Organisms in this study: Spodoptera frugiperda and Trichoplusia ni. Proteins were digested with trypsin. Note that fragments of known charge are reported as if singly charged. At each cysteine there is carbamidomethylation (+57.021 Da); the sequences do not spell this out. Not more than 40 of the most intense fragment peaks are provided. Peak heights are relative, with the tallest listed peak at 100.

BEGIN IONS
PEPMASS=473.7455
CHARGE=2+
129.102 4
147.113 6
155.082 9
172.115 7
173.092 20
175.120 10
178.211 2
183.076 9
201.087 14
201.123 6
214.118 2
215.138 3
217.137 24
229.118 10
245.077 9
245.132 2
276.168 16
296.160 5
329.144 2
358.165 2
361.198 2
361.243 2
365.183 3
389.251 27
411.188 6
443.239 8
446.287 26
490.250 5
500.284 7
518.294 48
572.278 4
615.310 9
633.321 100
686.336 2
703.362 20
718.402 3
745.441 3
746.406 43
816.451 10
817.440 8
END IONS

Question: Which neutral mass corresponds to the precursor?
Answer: Using (m/z − 1.00728) × 2, the mass is 945.476 Da.

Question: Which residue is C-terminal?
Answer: Arginine, written R.

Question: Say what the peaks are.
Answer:
mz,ion
175.120,y1 +R
276.168,y2 +T
389.251,y3 +L
518.294,y4 +E
633.321,y5 +D
746.406,y6 +L
817.440,y7 +A
201.087,b2 +EA
500.284,y4-18
615.310,y5-18
183.076,b2-18
296.160,b3-18
411.188,b4-18
173.092,a2
201.123,internal LD-28
215.138,internal LT
229.118,internal LD
245.077,internal DE

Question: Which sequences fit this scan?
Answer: {"EALDELTR": "confident"}

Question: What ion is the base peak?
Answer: The peak at m/z 633.321 is y5: the last 5 residues (DELTR), charge 1+.

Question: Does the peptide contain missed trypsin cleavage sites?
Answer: Zero.